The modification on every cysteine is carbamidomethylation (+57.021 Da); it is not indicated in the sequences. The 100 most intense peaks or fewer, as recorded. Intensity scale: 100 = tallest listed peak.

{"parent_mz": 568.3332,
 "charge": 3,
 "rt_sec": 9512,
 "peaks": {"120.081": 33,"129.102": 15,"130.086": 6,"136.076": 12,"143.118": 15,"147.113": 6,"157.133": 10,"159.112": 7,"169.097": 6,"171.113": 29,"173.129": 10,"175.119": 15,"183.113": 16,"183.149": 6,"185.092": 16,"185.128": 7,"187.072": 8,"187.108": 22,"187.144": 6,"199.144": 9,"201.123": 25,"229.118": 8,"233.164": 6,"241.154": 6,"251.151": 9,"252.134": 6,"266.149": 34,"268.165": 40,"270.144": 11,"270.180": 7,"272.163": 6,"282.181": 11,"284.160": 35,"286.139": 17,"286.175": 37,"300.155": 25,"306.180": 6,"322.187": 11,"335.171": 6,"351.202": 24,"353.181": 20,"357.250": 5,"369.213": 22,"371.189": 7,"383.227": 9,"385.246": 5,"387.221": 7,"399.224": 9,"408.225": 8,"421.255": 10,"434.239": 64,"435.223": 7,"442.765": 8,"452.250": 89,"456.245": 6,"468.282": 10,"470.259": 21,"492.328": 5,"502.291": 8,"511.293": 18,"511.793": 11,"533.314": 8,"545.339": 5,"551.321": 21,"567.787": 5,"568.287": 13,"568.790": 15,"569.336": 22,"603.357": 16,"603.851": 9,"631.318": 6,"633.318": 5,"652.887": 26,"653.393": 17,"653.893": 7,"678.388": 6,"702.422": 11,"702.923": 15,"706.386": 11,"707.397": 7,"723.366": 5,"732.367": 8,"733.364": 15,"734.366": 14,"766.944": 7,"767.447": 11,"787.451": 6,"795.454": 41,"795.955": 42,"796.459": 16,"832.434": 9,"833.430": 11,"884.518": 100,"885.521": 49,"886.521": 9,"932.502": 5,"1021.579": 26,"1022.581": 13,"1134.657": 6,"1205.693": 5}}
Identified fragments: 884.52 y8; 885.52 y8 13C; 795.96 y15++ 13C; 795.45 y15++; 171.11 b2; 1021.58 y9; 652.89 y12++; 300.16 b3; 551.32 b6-H2O; 511.29 y9++; 653.39 y12++ 13C; 286.14 internal GEV; 796.46 y15++ 13C2; 603.36 y11++; 143.12 a2; 702.92 y13++ 13C; 175.12 y1; 1022.58 y9 13C; 511.79 y9++ 13C; 322.19 internal ALH; 702.42 y13++; 767.45 y14++ 13C; 421.26 internal VALH; 399.22 b4; 886.52 y8 13C2; 442.77 y8++; 502.29 y9-H2O++; 766.94 y14++; 653.89 y12++ 13C2; 270.18 internal VVA; 1134.66 y10; 272.16 a3; 1205.69 y11; 545.34 y5
Proposed sequence: IGEVVALHPLETVAVR (99%)
Modifications: none; Chemical formula: C77H131N21O22; Calculated mass: 1701.9778 Da; Backbone bonds with an ion: 10 of 15; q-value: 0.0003

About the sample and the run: Conditions of this sample: organism: Synechococcus; treatment: cyanophage infection. The proteins had been digested by trypsin. Tandem mass spectra were obtained on Q Exactive by means of HCD fragmentation.